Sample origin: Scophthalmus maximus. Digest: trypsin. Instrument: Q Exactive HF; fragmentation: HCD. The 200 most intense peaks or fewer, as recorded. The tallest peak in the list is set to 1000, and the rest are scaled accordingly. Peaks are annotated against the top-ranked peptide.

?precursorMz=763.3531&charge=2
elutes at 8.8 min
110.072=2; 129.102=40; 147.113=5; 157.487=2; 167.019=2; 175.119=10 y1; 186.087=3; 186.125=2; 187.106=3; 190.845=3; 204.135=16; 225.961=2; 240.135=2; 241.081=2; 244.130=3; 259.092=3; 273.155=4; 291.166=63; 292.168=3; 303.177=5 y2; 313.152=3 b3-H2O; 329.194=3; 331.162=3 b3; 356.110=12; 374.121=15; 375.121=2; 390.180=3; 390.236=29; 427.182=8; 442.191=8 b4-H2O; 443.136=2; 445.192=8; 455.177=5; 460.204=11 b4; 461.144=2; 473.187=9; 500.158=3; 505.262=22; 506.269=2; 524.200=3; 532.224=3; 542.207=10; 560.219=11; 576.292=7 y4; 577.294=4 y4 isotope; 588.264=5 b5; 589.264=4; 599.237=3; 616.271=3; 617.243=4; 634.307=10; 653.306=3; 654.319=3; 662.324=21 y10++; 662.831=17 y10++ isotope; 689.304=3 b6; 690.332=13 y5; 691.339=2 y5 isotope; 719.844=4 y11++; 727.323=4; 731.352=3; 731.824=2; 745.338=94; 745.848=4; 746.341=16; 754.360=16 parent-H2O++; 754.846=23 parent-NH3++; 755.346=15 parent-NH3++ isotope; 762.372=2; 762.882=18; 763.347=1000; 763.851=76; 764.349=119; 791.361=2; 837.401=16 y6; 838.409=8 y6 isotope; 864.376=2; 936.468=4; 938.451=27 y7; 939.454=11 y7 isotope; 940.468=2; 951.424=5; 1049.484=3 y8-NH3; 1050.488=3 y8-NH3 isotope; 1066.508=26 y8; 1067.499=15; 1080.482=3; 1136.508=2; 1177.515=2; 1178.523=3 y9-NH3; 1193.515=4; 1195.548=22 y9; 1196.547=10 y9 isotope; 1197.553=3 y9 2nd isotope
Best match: SDKEQTFNC(+57.02)IQR, 0.99
Error: -4.9 ppm
Explained intensity: 15%
Cleavages seen: 10 of 11
Cleavage: one end was not made by the enzyme
Order not shown by the fragments: C9-I10